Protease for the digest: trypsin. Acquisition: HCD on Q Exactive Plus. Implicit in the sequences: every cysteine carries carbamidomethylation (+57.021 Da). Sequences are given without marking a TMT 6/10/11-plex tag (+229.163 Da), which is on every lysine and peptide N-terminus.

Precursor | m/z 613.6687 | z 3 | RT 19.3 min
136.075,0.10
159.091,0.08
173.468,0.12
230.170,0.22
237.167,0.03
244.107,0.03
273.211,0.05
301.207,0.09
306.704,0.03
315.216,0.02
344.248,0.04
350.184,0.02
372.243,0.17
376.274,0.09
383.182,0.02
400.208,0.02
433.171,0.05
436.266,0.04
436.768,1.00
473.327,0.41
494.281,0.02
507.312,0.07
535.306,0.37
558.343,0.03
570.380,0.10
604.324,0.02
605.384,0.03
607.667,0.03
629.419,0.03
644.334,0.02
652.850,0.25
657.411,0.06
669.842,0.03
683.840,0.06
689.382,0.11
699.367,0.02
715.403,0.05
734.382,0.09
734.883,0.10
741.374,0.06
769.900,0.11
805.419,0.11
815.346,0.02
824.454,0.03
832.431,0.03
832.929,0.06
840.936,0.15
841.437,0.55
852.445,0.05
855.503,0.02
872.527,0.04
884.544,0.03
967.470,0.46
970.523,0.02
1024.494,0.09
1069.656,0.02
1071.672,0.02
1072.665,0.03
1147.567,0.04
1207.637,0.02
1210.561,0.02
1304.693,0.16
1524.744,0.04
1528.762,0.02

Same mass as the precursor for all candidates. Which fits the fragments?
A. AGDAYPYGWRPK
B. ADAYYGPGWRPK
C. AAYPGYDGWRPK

Option C.

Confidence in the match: 99%
Peak identities: 136.08 -> imm Y, 159.09 -> imm W, 230.17 -> intact tag, 237.17 -> y2++, 244.11 -> internal-GW, 273.21 -> a1+, 301.21 -> b1+, 306.70 -> y3-NH3++, 315.22 -> y3++, 344.25 -> a2+, 372.24 -> b2+, 376.27 -> y1+, 400.21 -> internal-GWR, 433.17 -> internal-PGYD, 436.77 -> y5++, 473.33 -> y2+, 494.28 -> y6++, 507.31 -> a3+, 535.31 -> b3+, 604.32 -> y8++, 607.67 -> parent-H2O+++, 644.33 -> y9-NH3++, 652.85 -> y9++, 683.84 -> b10++, 689.38 -> b5+, 734.38 -> y10++, 734.88 -> y10++ isotope, 769.90 -> y11++, 824.45 -> a6+, 852.45 -> b6+, 855.50 -> y5-NH3+, 872.53 -> y5+, 967.47 -> b7+, 970.52 -> y6-NH3+, 1024.49 -> b8+, 1207.64 -> y8+, 1210.56 -> b9+, 1304.69 -> y9+
Probably co-isolated: LTNVPPK (2+), giving 558.34 -> b3+, 570.38 -> y3+, 657.41 -> b4+, 884.54 -> y6+